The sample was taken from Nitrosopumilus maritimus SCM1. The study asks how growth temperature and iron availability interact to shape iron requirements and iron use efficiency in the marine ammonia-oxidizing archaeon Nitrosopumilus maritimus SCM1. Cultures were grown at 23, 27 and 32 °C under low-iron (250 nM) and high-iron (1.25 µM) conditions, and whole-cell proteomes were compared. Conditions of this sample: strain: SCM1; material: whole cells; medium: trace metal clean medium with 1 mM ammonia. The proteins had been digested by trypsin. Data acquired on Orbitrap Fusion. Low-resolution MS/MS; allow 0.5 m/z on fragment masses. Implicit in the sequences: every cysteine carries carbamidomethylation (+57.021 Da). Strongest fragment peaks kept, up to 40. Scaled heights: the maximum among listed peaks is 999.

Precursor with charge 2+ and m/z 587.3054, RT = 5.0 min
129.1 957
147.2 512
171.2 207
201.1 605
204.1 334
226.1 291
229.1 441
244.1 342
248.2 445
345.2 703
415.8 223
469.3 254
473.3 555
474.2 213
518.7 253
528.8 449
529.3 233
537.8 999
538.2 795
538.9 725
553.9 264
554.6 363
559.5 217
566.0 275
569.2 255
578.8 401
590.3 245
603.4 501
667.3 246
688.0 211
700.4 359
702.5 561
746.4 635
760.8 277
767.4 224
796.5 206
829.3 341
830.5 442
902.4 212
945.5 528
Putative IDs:
1) VEDKVEEPTK, probability 0.99
PTMs: none
Molecular formula: C50H84N12O20
Error: +3.2 ppm
Intensity explained: 51%
Cleavages seen: 9 of 9
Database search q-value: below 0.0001
Source protein: Large ribosomal subunit protein eL31 (rpl31e, A9A1I0)
Order not fixed by the main ion series: none
Labelled peaks: 129.1 y1-H2O; 147.2 y1; 201.1 a2; 229.1 b2; 248.2 y2; 345.2 y3; 415.8 y7++; 473.3 y8++; 474.2 y4; 537.8 y9++; 603.4 y5; 700.4 b6; 702.5 y6; 829.3 b7; 830.5 y7; 945.5 y8